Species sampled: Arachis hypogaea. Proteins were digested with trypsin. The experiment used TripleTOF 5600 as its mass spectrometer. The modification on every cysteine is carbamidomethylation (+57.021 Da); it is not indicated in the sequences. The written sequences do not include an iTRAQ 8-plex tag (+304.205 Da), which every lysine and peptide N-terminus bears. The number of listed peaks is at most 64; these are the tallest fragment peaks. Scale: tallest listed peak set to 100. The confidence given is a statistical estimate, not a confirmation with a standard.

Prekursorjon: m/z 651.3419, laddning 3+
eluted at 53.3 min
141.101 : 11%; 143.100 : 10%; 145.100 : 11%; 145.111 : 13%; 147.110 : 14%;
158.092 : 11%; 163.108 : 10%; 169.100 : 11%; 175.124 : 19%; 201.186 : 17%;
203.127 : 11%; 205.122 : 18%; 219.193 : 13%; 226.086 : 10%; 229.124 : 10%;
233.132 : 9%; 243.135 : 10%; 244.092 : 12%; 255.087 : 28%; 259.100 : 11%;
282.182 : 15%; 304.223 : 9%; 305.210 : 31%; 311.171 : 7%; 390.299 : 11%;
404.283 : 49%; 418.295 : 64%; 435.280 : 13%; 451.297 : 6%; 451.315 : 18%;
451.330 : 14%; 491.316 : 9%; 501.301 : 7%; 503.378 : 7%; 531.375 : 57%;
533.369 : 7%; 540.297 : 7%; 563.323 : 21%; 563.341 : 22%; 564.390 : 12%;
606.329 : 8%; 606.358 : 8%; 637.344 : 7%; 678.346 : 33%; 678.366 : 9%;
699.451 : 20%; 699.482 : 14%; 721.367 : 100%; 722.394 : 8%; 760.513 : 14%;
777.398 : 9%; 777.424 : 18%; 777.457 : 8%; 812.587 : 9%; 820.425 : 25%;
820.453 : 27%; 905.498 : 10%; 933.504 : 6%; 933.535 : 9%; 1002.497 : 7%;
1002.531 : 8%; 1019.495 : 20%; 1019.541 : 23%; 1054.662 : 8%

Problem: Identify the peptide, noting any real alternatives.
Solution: VSDDVINQVDQFLR - 99%

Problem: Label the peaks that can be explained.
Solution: 158.09 y1-NH3; 404.28 b1; 435.28 y3; 491.32 b2; 563.32 y4; 606.33 b3; 678.37 y5; 721.37 b4; 777.42 y6; 820.43 b5; 905.50 y7; 933.50 b6; 1002.50 y8-NH3; 1019.54 y8

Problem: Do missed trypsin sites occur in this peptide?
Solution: Count: 0.

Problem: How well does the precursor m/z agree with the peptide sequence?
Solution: Computed m/z 651.3512, giving -14.3 ppm error.

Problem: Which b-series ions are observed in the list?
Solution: b1, b2, b3, b4, b5 and b6.